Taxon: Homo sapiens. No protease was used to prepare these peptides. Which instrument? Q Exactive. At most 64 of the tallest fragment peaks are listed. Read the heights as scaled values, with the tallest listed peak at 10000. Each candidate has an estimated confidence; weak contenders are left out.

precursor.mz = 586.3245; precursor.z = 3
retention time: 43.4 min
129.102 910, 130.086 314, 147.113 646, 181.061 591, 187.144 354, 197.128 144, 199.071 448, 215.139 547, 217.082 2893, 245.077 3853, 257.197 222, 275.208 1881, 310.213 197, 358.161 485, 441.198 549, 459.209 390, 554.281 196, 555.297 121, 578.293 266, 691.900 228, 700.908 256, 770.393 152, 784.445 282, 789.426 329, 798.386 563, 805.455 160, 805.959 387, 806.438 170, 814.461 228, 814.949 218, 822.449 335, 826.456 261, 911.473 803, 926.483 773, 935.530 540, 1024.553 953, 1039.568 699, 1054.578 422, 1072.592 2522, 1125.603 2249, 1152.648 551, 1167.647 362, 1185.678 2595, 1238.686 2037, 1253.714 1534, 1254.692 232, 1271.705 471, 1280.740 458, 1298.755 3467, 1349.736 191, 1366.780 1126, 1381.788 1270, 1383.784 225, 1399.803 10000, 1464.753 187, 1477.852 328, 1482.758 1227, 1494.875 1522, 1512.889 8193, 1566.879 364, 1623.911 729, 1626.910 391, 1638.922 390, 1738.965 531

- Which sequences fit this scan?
  1. DELTLLHLREFDKK (prob. 99%)

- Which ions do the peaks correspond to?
  y11+ 1399.80, y12+ 1512.89, b2+ 245.08, y10+ 1298.76, a2+ 217.08, y9+ 1185.68, y8+ 1072.59, y2+ 275.21, y12-H2O+ 1494.88, y11-H2O+ 1381.79, b12+ 1482.76, y1-H2O+ 129.10, y13-H2O+ 1623.91, y1+ 147.11, b4-H2O+ 441.20, internal-LT 215.14, b3+ 358.16, y10-H2O+ 1280.74, y8-H2O+ 1054.58, b4+ 459.21, internal-LT-CO 187.14, y1-NH3+ 130.09, y11-NH3++ 691.90, y2-H2O+ 257.20, b5-H2O+ 554.28, b12-H2O+ 1464.75, internal-LT-H2O 197.13

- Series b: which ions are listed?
  b2, b3, b4 and b12.

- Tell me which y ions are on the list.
  y1, y2, y8, y9, y10, y11 and y12.

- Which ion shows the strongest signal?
  Identity of m/z 1399.803: y11+ - the last 11 residues (TLLHLREFDKK), charge 1+.